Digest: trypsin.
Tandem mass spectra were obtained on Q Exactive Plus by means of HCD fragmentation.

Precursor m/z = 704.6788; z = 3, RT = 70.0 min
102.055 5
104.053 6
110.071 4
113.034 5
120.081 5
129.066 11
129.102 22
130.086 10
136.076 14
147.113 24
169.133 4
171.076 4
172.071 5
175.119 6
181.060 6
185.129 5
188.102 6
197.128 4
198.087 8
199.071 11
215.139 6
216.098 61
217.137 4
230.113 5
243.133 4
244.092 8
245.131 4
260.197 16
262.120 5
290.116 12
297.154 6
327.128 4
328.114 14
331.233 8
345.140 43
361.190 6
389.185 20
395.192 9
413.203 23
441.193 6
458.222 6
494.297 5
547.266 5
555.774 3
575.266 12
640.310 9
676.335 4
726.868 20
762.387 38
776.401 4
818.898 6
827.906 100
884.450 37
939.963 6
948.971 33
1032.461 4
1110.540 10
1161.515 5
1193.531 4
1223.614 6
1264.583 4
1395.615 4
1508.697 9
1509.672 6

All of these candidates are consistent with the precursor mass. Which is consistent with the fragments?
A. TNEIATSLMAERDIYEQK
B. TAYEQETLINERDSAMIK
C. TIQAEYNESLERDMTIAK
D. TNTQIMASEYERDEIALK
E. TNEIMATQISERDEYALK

E.

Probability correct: 0.99
What each peak is: 827.906 is y(14)^2 | 216.098 is b(2) | 345.140 is b(3) | 762.387 is y(13)^2 | 884.450 is y(15)^2 | 948.971 is y(16)^2 | 147.113 is y(1) | 129.102 is y(1)-H2O | 726.868 is y(12)^2 | 260.197 is y(2) | 136.076 is imm Y | 328.114 is b(3)-NH3 | 199.071 is b(2)-NH3 | 1110.540 is y(9) | 130.086 is y(1)-NH3 | 331.233 is y(3) | 198.087 is b(2)-H2O | 244.092 is int(NE) | 818.898 is y(14)-H2O^2 | 458.222 is b(4) | 441.193 is b(4)-NH3 | 104.053 is imm M | 1223.614 is y(10) | 939.963 is y(16)-H2O^2 | 215.139 is int(EI-CO) | 188.102 is a(2) | 494.297 is y(4) | 185.129 is int(AL) | 102.055 is imm E | 547.266 is y(9)-NH3^2 | 230.113 is int(TQ) | 217.137 is int(IM-CO) | 327.128 is b(3)-H2O | 245.131 is int(IM) | 243.133 is int(EI) | 555.774 is y(9)^2